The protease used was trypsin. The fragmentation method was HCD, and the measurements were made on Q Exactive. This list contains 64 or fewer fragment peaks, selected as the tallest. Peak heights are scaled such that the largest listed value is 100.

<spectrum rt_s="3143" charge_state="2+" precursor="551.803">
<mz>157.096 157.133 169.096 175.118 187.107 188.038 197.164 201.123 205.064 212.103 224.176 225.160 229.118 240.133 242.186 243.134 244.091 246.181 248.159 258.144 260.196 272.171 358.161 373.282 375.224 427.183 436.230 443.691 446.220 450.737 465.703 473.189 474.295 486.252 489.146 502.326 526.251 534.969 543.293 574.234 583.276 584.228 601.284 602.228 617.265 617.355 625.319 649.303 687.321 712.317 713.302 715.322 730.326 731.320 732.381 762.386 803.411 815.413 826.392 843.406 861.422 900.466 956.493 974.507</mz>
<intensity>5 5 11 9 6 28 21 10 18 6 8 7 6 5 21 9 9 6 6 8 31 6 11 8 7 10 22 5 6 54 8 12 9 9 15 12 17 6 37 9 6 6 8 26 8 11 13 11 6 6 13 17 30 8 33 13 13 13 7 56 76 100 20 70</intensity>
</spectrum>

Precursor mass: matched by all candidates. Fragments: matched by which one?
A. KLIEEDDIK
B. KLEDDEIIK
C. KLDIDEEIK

Answer: B

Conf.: firm, 99%
Explained peaks: 861.422 = y7, 974.507 = y8, 843.406 = b7, 543.293 = precursor-NH3++, 732.381 = y6, 260.196 = y2, 730.326 = b6, 242.186 = b2, 956.493 = b8, 489.146 = int EDDE, 713.302 = b6-NH3, 815.413 = a7, 473.189 = int LEDD, 502.326 = y4, 617.355 = y5, 358.161 = int LED, 243.134 = int LE, 486.252 = b4, 601.284 = b5, 224.176 = b2-H2O, 373.282 = y3, 826.392 = b7-NH3, 225.160 = b2-NH3, 583.276 = b5-H2O, 712.317 = b6-H2O